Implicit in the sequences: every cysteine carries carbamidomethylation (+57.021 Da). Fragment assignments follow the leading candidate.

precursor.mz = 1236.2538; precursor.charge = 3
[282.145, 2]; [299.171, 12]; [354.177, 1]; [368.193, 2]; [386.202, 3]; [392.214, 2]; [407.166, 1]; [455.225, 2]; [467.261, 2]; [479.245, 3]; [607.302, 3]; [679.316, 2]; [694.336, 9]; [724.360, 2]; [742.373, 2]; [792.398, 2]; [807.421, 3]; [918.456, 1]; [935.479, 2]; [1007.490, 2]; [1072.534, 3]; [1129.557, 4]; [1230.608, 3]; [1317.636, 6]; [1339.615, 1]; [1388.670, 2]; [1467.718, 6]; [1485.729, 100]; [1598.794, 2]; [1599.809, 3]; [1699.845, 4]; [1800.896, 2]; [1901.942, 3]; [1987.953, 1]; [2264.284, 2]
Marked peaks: {"392.214": "y4", "479.245": "y5", "607.302": "y7", "694.336": "y8", "807.421": "y9", "935.479": "y10", "1072.534": "y11", "1129.557": "y12", "1230.608": "y13", "1317.636": "y14", "1388.670": "y15", "1485.729": "y16", "1598.794": "y17", "1699.845": "y18", "1800.896": "y19", "1901.942": "y20", "299.171": "b3", "386.202": "b4", "918.456": "y10-NH3", "1467.718": "y16-H2O", "282.145": "b3-NH3", "368.193": "b4-H2O", "455.225": "b5-H2O", "742.373": "b8-H2O", "1599.809": "y17 13C"}
Possible peptides:
1. NAISSTSVTTGYSSGGM(ox)TSTTTIPASTGHQISGASSTGK: highly likely, 90%
Modifications: oxidation on M17; Theoretical neutral mass: 3705.7276 Da; Mass error: +3.2 ppm; Backbone bonds with an ion: 18 of 38; Precursor neutral mass: 3705.740 Da

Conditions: Organism(s): Schistosoma mansoni. Conditions of this sample: material: esophageal fragment; time: adult, 45 days after mouse infection. Digestion protease: trypsin.